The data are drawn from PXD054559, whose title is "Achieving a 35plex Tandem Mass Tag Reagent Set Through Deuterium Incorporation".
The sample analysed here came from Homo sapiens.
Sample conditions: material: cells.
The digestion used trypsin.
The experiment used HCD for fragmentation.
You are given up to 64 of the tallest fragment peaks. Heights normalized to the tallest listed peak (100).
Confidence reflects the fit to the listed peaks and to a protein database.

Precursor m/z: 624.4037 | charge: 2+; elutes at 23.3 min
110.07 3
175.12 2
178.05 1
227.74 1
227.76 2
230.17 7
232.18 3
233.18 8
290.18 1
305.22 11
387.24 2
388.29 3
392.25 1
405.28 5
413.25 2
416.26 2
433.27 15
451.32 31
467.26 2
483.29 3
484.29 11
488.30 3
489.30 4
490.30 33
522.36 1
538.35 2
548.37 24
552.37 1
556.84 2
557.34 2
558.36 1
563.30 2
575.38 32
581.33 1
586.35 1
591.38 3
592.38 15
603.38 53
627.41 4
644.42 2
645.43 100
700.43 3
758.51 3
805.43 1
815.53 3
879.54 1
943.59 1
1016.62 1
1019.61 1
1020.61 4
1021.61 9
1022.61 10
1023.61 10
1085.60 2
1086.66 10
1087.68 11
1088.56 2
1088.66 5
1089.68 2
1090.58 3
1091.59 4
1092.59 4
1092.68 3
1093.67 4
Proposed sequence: [+304.2071]-AGGLPPK[+304.2071] [weak]; or [+304.2071]-AGLGPPK[+304.2071] [very weak]
Labelled peaks under the best match: 645.43 (y3) | 603.38 (b4) | 490.30 (b3) | 575.38 (a4) | 451.32 (y1) | 548.37 (y2) | 433.27 (b2) | 305.22 (whole tag) | 405.28 (a2) | 627.41 (y3-H2O) | 815.53 (y5) | 758.51 (y4) | 700.43 (b5)